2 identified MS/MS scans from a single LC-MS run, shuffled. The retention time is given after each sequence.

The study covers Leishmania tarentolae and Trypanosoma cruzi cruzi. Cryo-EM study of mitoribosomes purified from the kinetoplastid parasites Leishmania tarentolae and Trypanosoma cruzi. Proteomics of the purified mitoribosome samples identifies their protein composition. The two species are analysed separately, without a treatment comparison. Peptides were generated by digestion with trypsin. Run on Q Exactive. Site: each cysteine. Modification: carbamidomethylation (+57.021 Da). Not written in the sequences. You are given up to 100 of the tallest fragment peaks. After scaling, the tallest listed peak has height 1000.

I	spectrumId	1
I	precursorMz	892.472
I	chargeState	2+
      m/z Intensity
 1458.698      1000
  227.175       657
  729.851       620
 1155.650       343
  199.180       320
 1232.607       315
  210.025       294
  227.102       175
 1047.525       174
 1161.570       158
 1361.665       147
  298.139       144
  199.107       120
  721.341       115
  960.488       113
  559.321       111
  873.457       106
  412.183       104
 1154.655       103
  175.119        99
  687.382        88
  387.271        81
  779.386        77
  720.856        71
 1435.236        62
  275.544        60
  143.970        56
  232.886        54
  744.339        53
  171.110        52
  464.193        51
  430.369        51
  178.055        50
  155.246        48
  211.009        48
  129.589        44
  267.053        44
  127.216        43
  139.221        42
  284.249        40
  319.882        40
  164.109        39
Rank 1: ILVPEANSSWQGDVIR [99%]
Labelled peaks: {"175.12": "y1", "199.11": "internal PE-28", "199.18": "a2", "227.10": "internal PE", "227.18": "b2", "298.14": "internal PEA", "387.27": "y3", "412.18": "internal PEAN", "559.32": "y5", "687.38": "y6", "720.86": "y13-18^2+", "721.34": "y13-17^2+", "729.85": "y13^2+", "779.39": "y14^2+", "873.46": "y7", "960.49": "y8", "1047.53": "y9", "1161.57": "y10", "1232.61": "y11", "1361.67": "y12", "1458.70": "y13"}
Retention time: 117.6 min

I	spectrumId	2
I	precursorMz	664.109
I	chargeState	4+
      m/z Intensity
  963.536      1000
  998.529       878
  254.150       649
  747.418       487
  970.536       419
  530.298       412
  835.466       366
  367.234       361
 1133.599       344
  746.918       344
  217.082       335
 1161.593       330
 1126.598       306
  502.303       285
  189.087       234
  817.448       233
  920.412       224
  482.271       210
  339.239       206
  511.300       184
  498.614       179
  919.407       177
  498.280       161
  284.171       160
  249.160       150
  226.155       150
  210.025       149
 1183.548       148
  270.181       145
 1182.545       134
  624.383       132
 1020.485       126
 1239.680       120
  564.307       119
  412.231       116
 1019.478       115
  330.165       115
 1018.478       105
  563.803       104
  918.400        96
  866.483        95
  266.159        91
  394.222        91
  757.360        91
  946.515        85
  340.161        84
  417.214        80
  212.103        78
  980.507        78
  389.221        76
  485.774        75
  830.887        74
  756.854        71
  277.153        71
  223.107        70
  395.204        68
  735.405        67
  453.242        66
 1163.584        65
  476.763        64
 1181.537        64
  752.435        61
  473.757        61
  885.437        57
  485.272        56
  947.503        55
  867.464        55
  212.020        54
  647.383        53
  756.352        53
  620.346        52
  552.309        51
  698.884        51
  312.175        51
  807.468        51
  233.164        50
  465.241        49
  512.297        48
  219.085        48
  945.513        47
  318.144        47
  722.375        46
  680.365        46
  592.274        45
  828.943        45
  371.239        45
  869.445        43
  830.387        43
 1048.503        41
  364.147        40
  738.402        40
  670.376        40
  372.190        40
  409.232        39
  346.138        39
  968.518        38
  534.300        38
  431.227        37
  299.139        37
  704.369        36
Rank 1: ITRLYTSYYPGVLYPNQLVQHK [99%]
Labelled peaks: {"189.09": "internal TS", "212.10": "internal PN", "249.16": "internal LY-28", "254.15": "internal PGV", "266.16": "y2-18", "270.18": "internal GVL", "277.15": "internal LY", "284.17": "y2", "318.14": "internal YPG", "340.16": "internal PNQ", "367.23": "internal PGVL", "371.24": "b3", "394.22": "y3-18", "395.20": "y3-17", "409.23": "b7-18^2+", "412.23": "y3", "417.21": "internal YPGV", "453.24": "internal PNQL", "473.76": "y8-17^2+", "482.27": "y8^2+", "498.28": "y13^3+", "498.61": "y13^3+ isotope", "511.30": "y4", "530.30": "internal PGVLY", "534.30": "internal TRLY", "563.80": "y9^2+", "564.31": "y9^2+ isotope", "620.35": "y10^2+", "624.38": "y5", "647.38": "b5", "738.40": "y13-17^2+", "746.92": "y13^2+", "747.42": "y13^2+ isotope", "752.44": "y6", "807.47": "a7", "835.47": "b7", "866.48": "y7", "946.52": "y8-17", "963.54": "y8", "970.54": "a8", "998.53": "b8", "1126.60": "y9", "1133.60": "a9", "1161.59": "b9", "1239.68": "y10"}
Retention time: 119.2 min